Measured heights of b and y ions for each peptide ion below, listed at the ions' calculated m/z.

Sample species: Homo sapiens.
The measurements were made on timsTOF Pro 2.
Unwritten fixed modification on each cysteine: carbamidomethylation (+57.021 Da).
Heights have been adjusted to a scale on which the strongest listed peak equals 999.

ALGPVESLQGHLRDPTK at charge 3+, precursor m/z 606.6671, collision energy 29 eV
242.150 98 b3
248.160 10 y2
345.213 80 y3
526.286 169 y9^2
545.288 208 b11^2
567.314 31 b6
582.828 64 y10^2
616.341 54 y5
626.344 280 y11^2
690.865 269 y12^2
729.425 79 y6
737.394 11 b14^2
740.399 93 y13^2
767.430 38 b8
788.926 306 y14^2
817.436 999 y15^2
836.444 68 b16^2
866.484 59 y7
873.979 63 y16^2
923.506 49 y8
952.510 34 b10
1051.564 20 y9
1251.680 40 y11
1380.723 10 y12

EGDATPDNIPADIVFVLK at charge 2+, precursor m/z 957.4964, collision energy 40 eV
302.098 343 b3
373.135 435 b4
474.183 999 b5
506.334 259 y4
571.236 259 b6
605.402 374 y5
718.486 206 y6
800.306 480 b8
904.550 488 y8
913.390 503 b9
1001.603 862 y9
1228.730 351 y11
1343.757 76 y12
1408.659 183 b14
1440.810 404 y13
1654.796 236 b16

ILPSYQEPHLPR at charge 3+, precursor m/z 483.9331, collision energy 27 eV
227.175 160 b2
272.172 277 y2
310.187 309 y5^2
385.256 306 y3
438.738 157 y7^2
520.270 221 y8^2
522.315 533 y4
533.272 163 b9^2
563.786 514 y9^2
589.814 256 b10^2
612.312 999 y10^2
619.367 567 y5
638.340 195 b11^2
748.410 647 y6
876.469 647 y7
1039.532 170 y8
1126.564 125 y9